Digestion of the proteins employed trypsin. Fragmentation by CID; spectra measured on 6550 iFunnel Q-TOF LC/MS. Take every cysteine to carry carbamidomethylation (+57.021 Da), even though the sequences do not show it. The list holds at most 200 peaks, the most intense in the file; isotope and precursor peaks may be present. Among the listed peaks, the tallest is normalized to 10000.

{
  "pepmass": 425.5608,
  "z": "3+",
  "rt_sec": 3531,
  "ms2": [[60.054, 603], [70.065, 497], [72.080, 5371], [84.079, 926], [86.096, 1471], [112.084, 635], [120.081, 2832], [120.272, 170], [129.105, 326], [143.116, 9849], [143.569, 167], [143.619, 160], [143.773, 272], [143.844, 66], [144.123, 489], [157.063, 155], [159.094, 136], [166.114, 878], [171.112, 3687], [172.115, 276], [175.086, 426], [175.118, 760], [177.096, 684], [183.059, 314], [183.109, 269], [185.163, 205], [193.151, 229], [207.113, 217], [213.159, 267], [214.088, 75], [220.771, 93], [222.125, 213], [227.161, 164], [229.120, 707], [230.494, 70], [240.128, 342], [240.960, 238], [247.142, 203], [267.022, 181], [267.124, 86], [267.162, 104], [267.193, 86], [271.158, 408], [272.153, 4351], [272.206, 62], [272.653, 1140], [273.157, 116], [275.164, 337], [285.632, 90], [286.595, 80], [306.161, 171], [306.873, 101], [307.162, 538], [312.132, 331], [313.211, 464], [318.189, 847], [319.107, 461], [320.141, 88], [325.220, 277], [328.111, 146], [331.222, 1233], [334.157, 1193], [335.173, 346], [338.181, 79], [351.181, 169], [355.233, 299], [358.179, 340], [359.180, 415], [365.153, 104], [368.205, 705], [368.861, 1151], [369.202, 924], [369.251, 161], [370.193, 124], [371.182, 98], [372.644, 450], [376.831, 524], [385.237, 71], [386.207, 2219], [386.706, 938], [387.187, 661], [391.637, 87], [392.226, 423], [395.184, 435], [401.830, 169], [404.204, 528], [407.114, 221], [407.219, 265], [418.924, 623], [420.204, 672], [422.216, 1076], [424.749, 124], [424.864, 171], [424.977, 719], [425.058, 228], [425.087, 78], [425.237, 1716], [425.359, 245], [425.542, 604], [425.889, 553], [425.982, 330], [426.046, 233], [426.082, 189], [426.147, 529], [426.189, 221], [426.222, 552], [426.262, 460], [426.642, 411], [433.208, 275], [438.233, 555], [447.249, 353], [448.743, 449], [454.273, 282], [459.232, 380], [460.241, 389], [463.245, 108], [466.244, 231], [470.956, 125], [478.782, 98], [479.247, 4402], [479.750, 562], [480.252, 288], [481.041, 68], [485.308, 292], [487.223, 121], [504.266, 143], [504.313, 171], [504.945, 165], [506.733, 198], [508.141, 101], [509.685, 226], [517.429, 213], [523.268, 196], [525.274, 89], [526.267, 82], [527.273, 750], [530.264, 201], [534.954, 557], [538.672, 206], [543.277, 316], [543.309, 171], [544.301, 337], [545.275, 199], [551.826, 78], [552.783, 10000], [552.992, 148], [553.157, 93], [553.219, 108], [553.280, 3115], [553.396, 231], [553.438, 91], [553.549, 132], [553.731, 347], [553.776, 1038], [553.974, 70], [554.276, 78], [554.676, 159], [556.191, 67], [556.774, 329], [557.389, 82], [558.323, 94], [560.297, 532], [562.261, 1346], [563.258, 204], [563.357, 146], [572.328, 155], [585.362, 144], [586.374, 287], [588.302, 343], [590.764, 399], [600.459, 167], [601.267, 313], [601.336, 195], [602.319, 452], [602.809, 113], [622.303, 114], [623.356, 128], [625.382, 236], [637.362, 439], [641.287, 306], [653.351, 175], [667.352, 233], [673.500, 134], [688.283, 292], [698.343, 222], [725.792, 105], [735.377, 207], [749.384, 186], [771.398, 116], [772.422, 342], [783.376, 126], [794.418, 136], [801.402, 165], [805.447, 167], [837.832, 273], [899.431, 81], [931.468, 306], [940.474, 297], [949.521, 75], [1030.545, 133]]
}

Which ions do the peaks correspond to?
175.118 → y1 +R
331.222 → y2 +R
166.114 → y2++
272.153 → y4++ +PD
771.398 → y6 +LD
386.207 → y6++
479.247 → y7++ +W
552.783 → y8++ +F
602.319 → y9++ +V
171.112 → b2 +AV
504.266 → b4 +FW
313.211 → y2-H2O
526.267 → y4-NH3
641.287 → y5-NH3
940.474 → y7-NH3
143.116 → a2
229.120 → internal LD
247.142 → internal VF
306.161 → internal FW-CO
328.111 → internal DPD
334.157 → internal FW
562.261 → internal FWLD
70.065 → immonium P
72.080 → immonium V
86.096 → immonium L/I
120.081 → immonium F
159.094 → immonium W
172.115 → b2 iso1
272.653 → y4++ iso1
273.157 → y4++ iso2
386.706 → y6++ iso1
479.750 → y7++ iso1
480.252 → y7++ iso2

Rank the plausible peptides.
AVFWLDPDRR [0.99]

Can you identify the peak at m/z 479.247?
What appears at m/z 479.247 is y7++, namely the last 7 residues (WLDPDRR), charge 2+.